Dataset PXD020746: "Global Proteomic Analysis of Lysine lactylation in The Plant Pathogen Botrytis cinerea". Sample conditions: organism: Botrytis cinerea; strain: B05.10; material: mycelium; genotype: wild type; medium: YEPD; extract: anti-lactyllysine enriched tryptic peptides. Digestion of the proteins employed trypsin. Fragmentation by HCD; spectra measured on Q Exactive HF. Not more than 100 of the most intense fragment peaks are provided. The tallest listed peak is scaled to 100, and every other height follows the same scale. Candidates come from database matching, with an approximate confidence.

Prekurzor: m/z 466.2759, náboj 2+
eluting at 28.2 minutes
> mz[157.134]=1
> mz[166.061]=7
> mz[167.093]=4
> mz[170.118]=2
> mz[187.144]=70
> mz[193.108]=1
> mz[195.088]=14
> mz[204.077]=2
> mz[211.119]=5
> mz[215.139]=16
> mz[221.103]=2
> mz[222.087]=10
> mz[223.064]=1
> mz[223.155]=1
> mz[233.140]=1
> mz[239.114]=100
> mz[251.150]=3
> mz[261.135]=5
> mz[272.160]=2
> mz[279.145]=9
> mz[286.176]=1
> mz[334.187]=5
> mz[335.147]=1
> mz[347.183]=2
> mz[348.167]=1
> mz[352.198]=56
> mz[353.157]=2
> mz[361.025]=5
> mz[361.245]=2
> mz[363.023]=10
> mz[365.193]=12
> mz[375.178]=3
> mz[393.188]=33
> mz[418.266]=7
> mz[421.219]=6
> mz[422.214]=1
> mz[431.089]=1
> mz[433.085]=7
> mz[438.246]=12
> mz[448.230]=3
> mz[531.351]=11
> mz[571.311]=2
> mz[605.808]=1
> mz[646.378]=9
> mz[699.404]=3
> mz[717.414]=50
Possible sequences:
1. TIADLGK[+86.0368]K, probability 0.90
PTMs: hydroxyisobutyrylation on K7
Calculated monoisotopic mass: 930.5386 Da
Backbone bonds with an ion: 5 of 7
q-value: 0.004
Measured neutral mass: 930.537 Da
Residues the ladder does not order: T1-I2, K7-K8
Matched peaks:
187.144	a2
215.139	b2
286.176	b3
361.245	y2
418.266	y3
531.351	y4
571.311	b6
646.378	y5
699.404	y6-H2O
717.414	y6